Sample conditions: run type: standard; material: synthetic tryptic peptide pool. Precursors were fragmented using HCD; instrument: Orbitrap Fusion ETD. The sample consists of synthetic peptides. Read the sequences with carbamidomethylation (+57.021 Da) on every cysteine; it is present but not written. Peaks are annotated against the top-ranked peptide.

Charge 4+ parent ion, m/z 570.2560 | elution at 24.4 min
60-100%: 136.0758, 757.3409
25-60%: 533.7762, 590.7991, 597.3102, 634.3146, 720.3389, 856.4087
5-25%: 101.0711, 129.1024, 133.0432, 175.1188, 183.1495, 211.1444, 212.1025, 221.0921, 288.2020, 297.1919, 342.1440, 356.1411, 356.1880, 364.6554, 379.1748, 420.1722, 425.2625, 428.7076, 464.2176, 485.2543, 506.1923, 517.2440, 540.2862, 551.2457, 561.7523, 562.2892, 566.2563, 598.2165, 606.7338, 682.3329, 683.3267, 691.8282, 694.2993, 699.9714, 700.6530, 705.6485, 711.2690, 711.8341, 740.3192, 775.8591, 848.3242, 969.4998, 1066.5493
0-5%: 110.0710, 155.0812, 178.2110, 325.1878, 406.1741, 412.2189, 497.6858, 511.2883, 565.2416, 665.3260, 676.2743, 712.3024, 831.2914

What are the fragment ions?
y1 175.1188, y2 288.2020, y3 425.2625, y4 540.2862, y5 597.3102, y6 757.3409, y6^2+ 379.1748, y7 856.4087, y7^2+ 428.7076, y8 969.4998, y8^2+ 485.2543, y9 1066.5493, y9^2+ 533.7762, y9^3+ 356.1880, y10^2+ 562.2892, y11^2+ 590.7991, y12^2+ 634.3146, y13^2+ 691.8282, y14^2+ 720.3389, y20^3+ 705.6485, b2 221.0921, b4 464.2176, b5 551.2457, b6 711.2690, b6^2+ 356.1411, b7^2+ 420.1722, b9^2+ 506.1923, b12^2+ 606.7338, y6-NH3 740.3192, y15-NH3^2+ 775.8591, b9-NH3^2+ 497.6858, b12-NH3^2+ 598.2165, int. GP 155.0812, int. PL-CO 183.1495, int. PL 211.1444, int. GGP 212.1025, int. GGPL 325.1878, immonium Q 101.0711, immonium H 110.0710, immonium C(cam) 133.0432, immonium Y 136.0758

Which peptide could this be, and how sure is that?
YGKDSCQGDSGGPLVCGDHLR
Confidence: secure, 99%

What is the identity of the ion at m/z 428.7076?
m/z 428.7076 is labelled y7^2+, which refers to the last 7 residues (VCGDHLR), charge 2+.